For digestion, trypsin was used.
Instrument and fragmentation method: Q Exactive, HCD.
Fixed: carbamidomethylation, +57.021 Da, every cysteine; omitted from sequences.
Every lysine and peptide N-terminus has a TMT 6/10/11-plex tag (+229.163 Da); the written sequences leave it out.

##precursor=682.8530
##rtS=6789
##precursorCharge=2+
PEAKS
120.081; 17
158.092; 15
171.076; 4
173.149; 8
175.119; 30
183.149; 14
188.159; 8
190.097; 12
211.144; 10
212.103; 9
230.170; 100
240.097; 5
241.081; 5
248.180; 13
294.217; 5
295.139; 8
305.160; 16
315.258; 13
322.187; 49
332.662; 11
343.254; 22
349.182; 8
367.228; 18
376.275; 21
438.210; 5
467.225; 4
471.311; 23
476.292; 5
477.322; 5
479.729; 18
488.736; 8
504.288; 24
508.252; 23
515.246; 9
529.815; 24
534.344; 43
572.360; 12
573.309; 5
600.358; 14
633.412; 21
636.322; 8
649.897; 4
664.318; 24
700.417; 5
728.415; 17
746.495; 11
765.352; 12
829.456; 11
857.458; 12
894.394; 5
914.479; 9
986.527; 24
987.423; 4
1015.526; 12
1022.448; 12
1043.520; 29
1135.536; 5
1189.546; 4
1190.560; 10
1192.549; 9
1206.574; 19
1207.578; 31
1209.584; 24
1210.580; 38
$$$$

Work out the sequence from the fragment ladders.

Precursor at m/z 682.8530 and 2+, hence neutral mass 1363.691 Da.

The y ladder begins at 19.018 (water plus a proton) and is read from the C-terminus:
y1 175.119: +156.101 = R
y2 322.187: +147.068 = F
y ion 508.252: +186.065 = a gap that could be W, or A + D, or E + G
y ion 765.352: +257.100 = a gap that could be A + W, or C(+57.02) + P, or E + Q
y ion 894.394: +129.042 = E
y ion 1022.448: +128.054 = Q
MH+ exceeds the last y ion by 342.25, corresponding to L/I with the terminal +229.16

We read the b series from the N-terminus, starting from a proton (1.007):
b1 343.254: +342.247 = L/I with the terminal +229.16
b2 471.311: +128.057 = Q
b3 600.358: +129.047 = E
b4 728.415: +128.057 = Q
b5 857.458: +129.043 = E
b6 914.479: +57.021 = G
b7 1043.520: +129.041 = E
Delta mass, final b ion to full peptide (MH+ minus water): 303.17 = a gap that could be F + R

The peptide LQEQEGEFR is the match, with a theoretical mass of 1363.693 Da. Telling L from I takes more than these masses.

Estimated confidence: 0.99
Interpreted peaks: 120.08 -> F immonium, 158.09 -> y1-NH3, 175.12 -> y1, 230.17 -> intact tag, 305.16 -> y2-NH3, 315.26 -> a1, 322.19 -> y2, 343.25 -> b1, 471.31 -> b2, 508.25 -> y4, 572.36 -> a3, 600.36 -> b3, 700.42 -> a4, 728.42 -> b4, 765.35 -> y6, 829.46 -> a5, 857.46 -> b5, 894.39 -> y7, 914.48 -> b6, 1015.53 -> a7, 1022.45 -> y8, 1043.52 -> b7